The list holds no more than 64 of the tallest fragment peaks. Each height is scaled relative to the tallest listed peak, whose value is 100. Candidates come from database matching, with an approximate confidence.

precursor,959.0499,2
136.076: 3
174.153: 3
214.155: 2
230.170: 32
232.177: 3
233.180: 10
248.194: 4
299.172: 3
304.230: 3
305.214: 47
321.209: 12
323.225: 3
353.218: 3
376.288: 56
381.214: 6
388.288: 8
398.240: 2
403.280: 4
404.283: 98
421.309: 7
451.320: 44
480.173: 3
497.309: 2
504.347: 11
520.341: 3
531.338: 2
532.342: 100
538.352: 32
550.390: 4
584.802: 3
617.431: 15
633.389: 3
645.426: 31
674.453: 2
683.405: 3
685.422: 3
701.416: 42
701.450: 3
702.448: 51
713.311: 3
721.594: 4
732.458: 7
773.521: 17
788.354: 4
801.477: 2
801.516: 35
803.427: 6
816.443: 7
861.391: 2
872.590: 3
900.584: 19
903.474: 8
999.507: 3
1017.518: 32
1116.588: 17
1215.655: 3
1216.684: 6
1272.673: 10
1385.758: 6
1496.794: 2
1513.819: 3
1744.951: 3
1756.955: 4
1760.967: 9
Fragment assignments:
* 136.076 = Y immonium
* 299.172 = internal QIG
* 305.214 = whole tag
* 376.288 = a1
* 398.240 = internal QIGV
* 404.283 = b1
* 451.320 = y1
* 504.347 = a2
* 520.341 = y2-H2O
* 532.342 = b2
* 538.352 = y2
* 617.431 = a3
* 645.426 = b3
* 674.453 = a4
* 683.405 = y3-H2O
* 685.422 = b4-NH3
* 701.416 = y3
* 702.448 = b4
* 773.521 = a5
* 801.516 = b5
* 816.443 = y4
* 872.590 = a6
* 900.584 = b6
* 903.474 = y5
* 999.507 = y7-H2O
* 1017.518 = y7
* 1116.588 = y8
* 1215.655 = y9
* 1216.684 = b10
* 1272.673 = y10
* 1385.758 = y11
* 1496.794 = y12-NH3
* 1513.819 = y12
Plausible peptides:
#1 [TMTpro]-VQIGVVGGSDYSK[TMTpro] | confident, 99%
Formula: C73[13C]14H143N17[15N]4O26; Monoisotopic mass: 1916.0864 Da; Error: -0.6 ppm; Share of listed intensity explained: 81%; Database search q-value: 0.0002; Protein match: Phosphomannomutase (Pmm1, A6HT35); Protein positions: 46-58; Precursor neutral mass: 1916.085 Da; Order taken from the database: none

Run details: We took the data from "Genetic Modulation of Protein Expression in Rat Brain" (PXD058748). Sample organism: Rattus norvegicus. Sample details: material: whole brain. Protein digestion was performed with trypsin. Instrument used: Orbitrap Fusion. Fragmentation used: HCD.